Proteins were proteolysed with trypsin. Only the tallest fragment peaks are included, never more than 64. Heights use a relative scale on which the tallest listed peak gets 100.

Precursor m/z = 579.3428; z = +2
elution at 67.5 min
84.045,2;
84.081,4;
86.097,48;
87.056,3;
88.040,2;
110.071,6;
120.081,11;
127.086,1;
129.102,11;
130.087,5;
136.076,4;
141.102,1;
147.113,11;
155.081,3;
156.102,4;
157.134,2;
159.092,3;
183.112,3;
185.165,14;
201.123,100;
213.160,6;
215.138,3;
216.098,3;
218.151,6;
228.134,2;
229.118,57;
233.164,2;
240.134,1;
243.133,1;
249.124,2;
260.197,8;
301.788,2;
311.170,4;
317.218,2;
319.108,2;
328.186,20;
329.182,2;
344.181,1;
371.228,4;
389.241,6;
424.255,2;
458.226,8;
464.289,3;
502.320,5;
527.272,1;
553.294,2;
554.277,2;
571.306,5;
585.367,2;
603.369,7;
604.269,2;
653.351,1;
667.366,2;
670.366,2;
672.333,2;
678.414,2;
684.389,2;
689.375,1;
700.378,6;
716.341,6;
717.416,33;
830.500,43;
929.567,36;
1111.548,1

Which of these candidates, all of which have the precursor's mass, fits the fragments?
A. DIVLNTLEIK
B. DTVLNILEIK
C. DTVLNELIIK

A; DIVLNTLEIK.

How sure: very strong
Peak annotations:
84.045 → Imm-E-H2O
84.081 → Imm-K-NH3
86.097 → Imm-L/I
87.056 → Imm-N
88.040 → a1
129.102 → y1-H2O
130.087 → y1-NH3
147.113 → y1
185.165 → internal IV-CO
201.123 → a2
213.160 → internal IV
215.138 → internal TL
216.098 → internal NT
228.134 → internal LN
229.118 → b2
243.133 → internal LE
260.197 → y2
311.170 → internal LNT-H2O
328.186 → b3
329.182 → internal LNT
344.181 → internal TLE
371.228 → y3-H2O
389.241 → y3
458.226 → internal NTLE
502.320 → y4
585.367 → y5-H2O
603.369 → y5
700.378 → y6-NH3
717.416 → y6
830.500 → y7
929.567 → y8